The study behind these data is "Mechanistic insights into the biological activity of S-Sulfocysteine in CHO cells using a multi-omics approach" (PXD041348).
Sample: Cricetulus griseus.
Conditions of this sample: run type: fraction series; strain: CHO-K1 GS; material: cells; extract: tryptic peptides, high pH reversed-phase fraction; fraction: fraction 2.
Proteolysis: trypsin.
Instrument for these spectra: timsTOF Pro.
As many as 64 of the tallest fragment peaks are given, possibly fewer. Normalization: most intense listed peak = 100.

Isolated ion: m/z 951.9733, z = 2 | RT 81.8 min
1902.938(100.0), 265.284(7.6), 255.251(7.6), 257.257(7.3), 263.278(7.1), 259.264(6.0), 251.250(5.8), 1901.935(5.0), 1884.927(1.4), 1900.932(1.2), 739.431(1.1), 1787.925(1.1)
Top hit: (+304.21)-FSTVAGESGSADTVRD
Reliability: weak, 60%
Other contenders: none
Annotated peaks:
- b4, 739.431
- precursor, 1902.938